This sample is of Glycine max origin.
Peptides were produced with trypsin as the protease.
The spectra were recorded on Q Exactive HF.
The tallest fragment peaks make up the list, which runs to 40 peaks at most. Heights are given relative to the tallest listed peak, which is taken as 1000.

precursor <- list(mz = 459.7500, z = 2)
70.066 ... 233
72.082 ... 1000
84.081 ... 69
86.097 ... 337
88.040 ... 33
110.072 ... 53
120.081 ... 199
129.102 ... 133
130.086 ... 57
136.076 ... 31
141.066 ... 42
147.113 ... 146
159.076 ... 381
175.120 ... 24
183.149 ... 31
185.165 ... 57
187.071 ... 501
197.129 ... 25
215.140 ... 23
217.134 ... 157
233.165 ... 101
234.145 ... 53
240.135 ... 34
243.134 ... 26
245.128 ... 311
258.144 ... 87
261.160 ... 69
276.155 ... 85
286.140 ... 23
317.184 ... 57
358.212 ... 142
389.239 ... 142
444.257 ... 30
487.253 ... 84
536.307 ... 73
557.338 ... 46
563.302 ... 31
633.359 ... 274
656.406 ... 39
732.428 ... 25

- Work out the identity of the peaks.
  [(147.113, "y1 +K"), (276.155, "y2 +E"), (389.239, "y3 +L"), (536.307, "y4 +F"), (633.359, "y5 +P"), (317.184, "y5++"), (732.428, "y6 +V"), (187.071, "b2 +DA"), (286.140, "b3 +V"), (129.102, "y1-H2O"), (130.086, "y1-NH3"), (88.040, "a1"), (159.076, "a2"), (258.144, "a3"), (197.129, "internal VP"), (215.140, "internal LE-CO"), (217.134, "internal PF-CO"), (233.165, "internal FL-CO"), (243.134, "internal LE"), (245.128, "internal PF"), (261.160, "internal FL"), (358.212, "internal PFL"), (487.253, "internal PFLE"), (70.066, "Imm-P"), (72.082, "Imm-V"), (84.081, "Imm-K-NH3"), (86.097, "Imm-L/I"), (120.081, "Imm-F")]

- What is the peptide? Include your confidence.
  DAVPFLEK (prob. 99%)

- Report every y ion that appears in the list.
  y1, y2, y3, y4, y5 and y6.